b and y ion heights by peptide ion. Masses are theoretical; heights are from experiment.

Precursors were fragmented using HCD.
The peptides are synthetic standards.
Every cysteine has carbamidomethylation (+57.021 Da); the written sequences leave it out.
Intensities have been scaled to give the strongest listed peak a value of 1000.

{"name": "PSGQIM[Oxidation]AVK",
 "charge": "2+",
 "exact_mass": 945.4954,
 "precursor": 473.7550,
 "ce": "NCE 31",
 "Mz": [147.113, 185.092, 242.114, 246.181, 317.218, 370.172, 464.254, 483.256, 577.338, 630.292, 701.329, 705.396, 762.418, 800.397, 849.450],
 "rel_int": [683, 505, 69, 156, 34, 209, 261, 94, 159, 22, 260, 30, 420, 63, 1000],
 "assignment": ["y(1)", "b(2)", "b(3)", "y(2)", "y(3)", "b(4)", "y(4)", "b(5)", "y(5)", "b(6)", "b(7)", "y(6)", "y(7)", "b(8)", "y(8)"]}

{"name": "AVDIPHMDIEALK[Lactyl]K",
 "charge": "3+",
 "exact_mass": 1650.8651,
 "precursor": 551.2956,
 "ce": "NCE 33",
 "Mz": [147.113, 171.113, 286.140, 347.229, 460.313, 531.350, 578.805, 627.332, 660.393, 683.874, 741.387, 773.477, 790.921, 879.403, 888.504, 1019.544, 1156.603, 1253.656],
 "rel_int": [216, 319, 147, 354, 107, 134, 410, 1000, 99, 55, 128, 88, 36, 19, 204, 482, 142, 163],
 "assignment": ["y(1)", "b(2)", "b(3)", "y(2)", "y(3)", "y(4)", "y(9)++", "y(10)++", "y(5)", "y(11)++", "y(12)++", "y(6)", "y(13)++", "b(8)", "y(7)", "y(8)", "y(9)", "y(10)"]}

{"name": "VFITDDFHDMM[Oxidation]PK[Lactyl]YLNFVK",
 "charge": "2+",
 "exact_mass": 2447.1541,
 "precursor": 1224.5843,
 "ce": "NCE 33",
 "Mz": [147.113, 246.181, 247.144, 360.228, 393.250, 461.276, 507.293, 576.303, 620.377, 691.330, 783.440, 805.889, 833.368, 838.398, 975.457, 983.556, 1080.609, 1090.484, 1221.525, 1358.685, 1368.560, 1473.712, 1610.771, 1665.729],
 "rel_int": [319, 325, 1000, 121, 264, 67, 447, 68, 258, 106, 213, 36, 81, 30, 156, 48, 562, 497, 348, 47, 385, 74, 51, 57],
 "assignment": ["y(1)", "y(2)", "b(2)", "b(3)", "y(3)", "b(4)", "y(4)", "b(5)", "y(5)", "b(6)", "y(6)", "y(12)++", "b(13)++", "b(7)", "b(8)", "y(7)", "y(8)", "b(9)", "b(10)", "y(10)", "b(11)", "y(11)", "y(12)", "b(13)"]}

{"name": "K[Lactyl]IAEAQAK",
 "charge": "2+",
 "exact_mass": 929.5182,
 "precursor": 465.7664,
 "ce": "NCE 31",
 "Mz": [147.113, 218.150, 314.207, 346.208, 357.195, 365.708, 385.245, 417.246, 514.287, 546.288, 617.325, 730.409],
 "rel_int": [154, 161, 160, 39, 3, 4, 65, 151, 10, 93, 1000, 269],
 "assignment": ["y(1)", "y(2)", "b(2)", "y(3)", "b(6)++", "y(7)++", "b(3)", "y(4)", "b(4)", "y(5)", "y(6)", "y(7)"]}

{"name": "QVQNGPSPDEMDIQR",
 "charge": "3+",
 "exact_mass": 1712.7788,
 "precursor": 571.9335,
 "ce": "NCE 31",
 "Mz": [175.119, 228.134, 303.178, 396.189, 416.262, 502.229, 527.257, 531.289, 545.745, 662.329, 791.372, 793.367, 906.399, 1003.451, 1090.483, 1244.558],
 "rel_int": [1000, 243, 244, 36, 389, 533, 285, 617, 18, 376, 360, 8, 289, 335, 111, 7],
 "assignment": ["y(1)", "b(2)", "y(2)", "y(6)++", "y(3)", "y(8)++", "b(5)", "y(4)", "y(9)++", "y(5)", "y(6)", "y(14)++", "y(7)", "y(8)", "y(9)", "y(11)"]}